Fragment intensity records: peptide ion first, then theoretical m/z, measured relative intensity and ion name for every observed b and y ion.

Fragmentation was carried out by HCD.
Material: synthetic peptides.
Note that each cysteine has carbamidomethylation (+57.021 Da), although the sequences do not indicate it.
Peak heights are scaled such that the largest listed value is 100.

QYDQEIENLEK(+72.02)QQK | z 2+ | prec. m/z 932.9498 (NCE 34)
pk 147.113 83 y1
pk 275.171 46 y2
pk 292.129 29 b2
pk 403.230 41 y3
pk 407.156 65 b3
pk 603.346 97 y4
pk 732.389 82 y5
pk 845.473 32 y6
pk 959.516 58 y7
pk 1088.558 100 y8
pk 1201.642 72 y9
pk 1330.685 22 y10
pk 1573.770 30 y12

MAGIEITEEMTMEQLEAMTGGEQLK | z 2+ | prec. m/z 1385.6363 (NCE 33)
pk 147.113 43 y1
pk 203.085 34 b2
pk 260.106 100 b3
pk 260.197 32 y2
pk 631.341 56 y6
pk 732.389 54 y7
pk 863.429 64 y8

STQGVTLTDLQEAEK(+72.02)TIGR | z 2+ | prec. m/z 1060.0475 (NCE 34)
pk 175.119 14 y1
pk 189.087 9 b2
pk 232.140 26 y2
pk 317.146 5 b3
pk 345.224 8 y3
pk 374.167 52 b4
pk 446.272 25 y4
pk 473.235 4 b5
pk 574.283 4 b6
pk 646.388 26 y5
pk 775.431 15 y6
pk 846.468 31 y7
pk 975.511 38 y8
pk 1103.569 39 y9
pk 1216.653 63 y10
pk 1331.680 49 y11
pk 1432.728 100 y12
pk 1545.812 37 y13
pk 1646.859 90 y14
pk 1745.928 7 y15
pk 1802.949 22 y16

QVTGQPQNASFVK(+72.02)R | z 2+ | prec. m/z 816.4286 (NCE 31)
pk 175.119 11 y1
pk 228.134 19 b2
pk 329.182 6 b3
pk 375.235 10 y2
pk 386.203 11 b4
pk 474.303 5 y3
pk 514.262 7 b5
pk 559.801 22 y9 2+
pk 611.315 1 b6
pk 621.372 5 y4
pk 623.831 1 y10 2+
pk 652.341 1 y11 2+
pk 702.865 1 y12 2+
pk 708.404 14 y5
pk 729.373 1 b13 2+
pk 739.373 1 b7
pk 779.441 9 y6
pk 893.484 12 y7
pk 924.453 1 b9
pk 1021.543 5 y8
pk 1118.595 100 y9
pk 1246.654 1 y10
pk 1303.675 10 y11
pk 1404.723 18 y12
pk 1503.791 1 y13

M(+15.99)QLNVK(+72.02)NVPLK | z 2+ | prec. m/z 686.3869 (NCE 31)
pk 147.113 68 y1
pk 260.197 27 y2
pk 276.101 59 b2
pk 357.250 100 y3
pk 389.185 36 b3
pk 435.276 5 y7 2+
pk 456.318 16 y4
pk 492.298 16 y8 2+
pk 503.228 8 b4
pk 570.361 25 y5
pk 602.297 14 b5
pk 770.477 29 y6
pk 869.545 20 y7
pk 916.456 3 b7
pk 983.588 53 y8
pk 1096.672 30 y9

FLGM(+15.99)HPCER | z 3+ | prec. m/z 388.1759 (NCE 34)
pk 175.119 100 y1
pk 261.160 7 b2
pk 304.162 19 y2
pk 318.181 6 b3
pk 451.684 6 y7 2+

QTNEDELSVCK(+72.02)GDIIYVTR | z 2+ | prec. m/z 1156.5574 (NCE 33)
pk 175.119 100 y1
pk 230.114 20 b2
pk 276.167 45 y2
pk 375.235 41 y3
pk 538.298 75 y4
pk 651.382 38 y5
pk 764.466 78 y6
pk 879.493 22 y7
pk 936.515 93 y8
pk 1136.631 63 y9

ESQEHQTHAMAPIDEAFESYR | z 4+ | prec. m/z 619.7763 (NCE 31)
pk 175.119 34 y1
pk 217.082 9 b2
pk 338.182 3 y2
pk 351.166 4 y5 2+
pk 370.154 1 b6 2+
pk 425.214 37 y3
pk 489.207 2 b8 2+
pk 524.726 24 b9 2+
pk 554.257 89 y4
pk 590.246 10 b10 2+
pk 625.765 47 b11 2+
pk 674.291 9 b12 2+
pk 684.630 2 b18 3+
pk 701.325 100 y5
pk 730.833 14 b13 2+
pk 739.301 1 b6
pk 772.362 16 y6
pk 788.346 16 b14 2+
pk 840.348 6 b7
pk 852.868 2 b15 2+
pk 888.386 3 b16 2+
pk 901.405 9 y7
pk 933.428 4 y16 2+
pk 1016.432 5 y8
pk 1026.442 2 b18 2+
pk 1130.508 1 y19 2+
pk 1179.485 5 b10
pk 1250.522 12 b11
pk 1460.659 2 b13